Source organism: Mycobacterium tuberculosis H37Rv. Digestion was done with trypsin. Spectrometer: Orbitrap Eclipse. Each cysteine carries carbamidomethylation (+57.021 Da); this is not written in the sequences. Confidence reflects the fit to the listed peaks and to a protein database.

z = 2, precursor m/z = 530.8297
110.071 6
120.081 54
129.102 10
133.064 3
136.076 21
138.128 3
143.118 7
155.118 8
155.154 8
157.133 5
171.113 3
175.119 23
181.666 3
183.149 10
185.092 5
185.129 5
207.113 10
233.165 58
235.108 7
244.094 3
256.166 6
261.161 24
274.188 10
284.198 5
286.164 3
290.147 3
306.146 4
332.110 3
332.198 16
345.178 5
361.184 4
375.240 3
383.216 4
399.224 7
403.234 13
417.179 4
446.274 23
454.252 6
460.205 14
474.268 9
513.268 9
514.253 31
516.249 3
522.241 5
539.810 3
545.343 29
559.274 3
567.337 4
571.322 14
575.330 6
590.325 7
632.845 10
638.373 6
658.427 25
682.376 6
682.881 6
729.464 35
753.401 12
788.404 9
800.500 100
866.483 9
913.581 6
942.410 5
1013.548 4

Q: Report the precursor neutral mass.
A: 1059.645 Da, obtained as 2 × (m/z − 1.00728).

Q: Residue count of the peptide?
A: Number of residues: 10.

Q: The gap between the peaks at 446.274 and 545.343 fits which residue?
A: Delta = 99.069; match: valine (V) (residue mass 99.068).

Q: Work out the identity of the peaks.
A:
| m/z | ion |
|---|---|
| 120.081 | imm. F |
| 157.133 | int LA-CO |
| 175.119 | y1 |
| 185.129 | int LA |
| 233.165 | a2 |
| 256.166 | int LAA |
| 261.161 | b2 |
| 284.198 | int ALV |
| 332.198 | b3 |
| 375.240 | a4 |
| 403.234 | b4 |
| 446.274 | y4 |
| 545.343 | y5 |
| 658.427 | y6 |
| 729.464 | y7 |
| 800.500 | y8 |
| 913.581 | y9 |

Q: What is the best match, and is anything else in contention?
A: FLAALVGTIR
Probability: 99%

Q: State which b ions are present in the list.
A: b2, b3 and b4.

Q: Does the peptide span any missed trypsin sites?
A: No.